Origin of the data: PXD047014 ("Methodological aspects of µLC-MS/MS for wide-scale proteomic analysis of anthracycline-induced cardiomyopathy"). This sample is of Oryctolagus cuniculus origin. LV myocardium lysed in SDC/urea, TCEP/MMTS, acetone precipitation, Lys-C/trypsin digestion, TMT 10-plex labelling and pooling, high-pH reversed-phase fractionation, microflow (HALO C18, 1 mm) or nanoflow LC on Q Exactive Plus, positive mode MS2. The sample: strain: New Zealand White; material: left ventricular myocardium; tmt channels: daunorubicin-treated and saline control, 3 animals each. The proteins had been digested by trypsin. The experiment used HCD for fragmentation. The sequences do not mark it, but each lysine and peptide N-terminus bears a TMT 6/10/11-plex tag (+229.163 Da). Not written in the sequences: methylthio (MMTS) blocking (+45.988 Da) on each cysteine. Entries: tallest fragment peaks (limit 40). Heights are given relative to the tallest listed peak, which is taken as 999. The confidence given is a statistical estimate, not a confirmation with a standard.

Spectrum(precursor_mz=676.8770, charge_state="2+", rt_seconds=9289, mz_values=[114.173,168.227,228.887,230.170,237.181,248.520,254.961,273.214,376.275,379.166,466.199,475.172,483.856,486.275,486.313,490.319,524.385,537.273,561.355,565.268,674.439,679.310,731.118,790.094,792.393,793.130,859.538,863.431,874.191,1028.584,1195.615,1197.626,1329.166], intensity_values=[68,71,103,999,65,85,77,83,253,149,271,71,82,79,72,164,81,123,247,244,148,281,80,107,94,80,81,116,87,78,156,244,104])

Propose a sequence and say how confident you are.
CSVNLANK
Confidence: 99%

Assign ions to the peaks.
tag ion: 230.170
y1: 376.275
b1: 379.166
b2: 466.199
y2: 490.319
a3: 537.273
y3: 561.355
b3: 565.268
y4: 674.439
b4: 679.310
b5: 792.393
b6: 863.431

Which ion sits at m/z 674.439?
The identity of the m/z 674.439 peak is y4: the last 4 residues (LANK), charge 1+.